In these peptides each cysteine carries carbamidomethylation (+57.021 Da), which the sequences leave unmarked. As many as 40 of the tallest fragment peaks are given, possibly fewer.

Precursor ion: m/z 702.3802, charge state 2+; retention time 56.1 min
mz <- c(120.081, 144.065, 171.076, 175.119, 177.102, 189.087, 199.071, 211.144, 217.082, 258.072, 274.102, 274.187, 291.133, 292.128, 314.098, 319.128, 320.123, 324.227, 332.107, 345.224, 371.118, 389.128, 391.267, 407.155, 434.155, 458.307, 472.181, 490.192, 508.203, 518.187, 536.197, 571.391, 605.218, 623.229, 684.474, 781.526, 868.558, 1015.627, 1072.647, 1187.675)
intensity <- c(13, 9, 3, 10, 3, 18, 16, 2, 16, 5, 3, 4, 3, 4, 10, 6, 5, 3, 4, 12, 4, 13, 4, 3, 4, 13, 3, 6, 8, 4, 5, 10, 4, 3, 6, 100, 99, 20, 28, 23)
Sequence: DTDGFSPLLLAVR (secure, 99%)
Modifications: none; Calculated monoisotopic mass: 1402.7456 Da; Precursor mass error: +0.2 ppm; Bond coverage: 11 of 12; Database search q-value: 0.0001; Organism: Homo sapiens; Neutral mass: 1402.746 Da; Order not fixed by the main ion series: D1-T2
Peak identities: 120.08 [F immonium]; 175.12 [y1+]; 189.09 [a2+]; 199.07 [b2-H2O+]; 211.14 [int PL]; 217.08 [b2+]; 274.10 [int TDG]; 274.19 [y2+]; 292.13 [int GFS]; 314.10 [b3-H2O+]; 320.12 [int DGF]; 324.23 [int PLL]; 332.11 [b3+]; 345.22 [y3+]; 371.12 [b4-H2O+]; 389.13 [b4+]; 391.27 [y7++]; 407.16 [int DGFS]; 458.31 [y4+]; 508.20 [a5+]; 518.19 [b5-H2O+]; 536.20 [b5+]; 571.39 [y5+]; 605.22 [b6-H2O+]; 623.23 [b6+]; 684.47 [y6+]; 781.53 [y7+]; 868.56 [y8+]; 1015.63 [y9+]; 1072.65 [y10+]; 1187.68 [y11+]

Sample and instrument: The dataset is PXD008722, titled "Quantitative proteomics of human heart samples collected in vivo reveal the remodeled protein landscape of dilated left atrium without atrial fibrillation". The specimen is from Homo sapiens. The sample: material: right atrium biopsy; clinical group: mitral valve regurgitation; fraction: 3. Proteins were cut into peptides with trypsin. MS/MS on Q Exactive, fragmentation by HCD.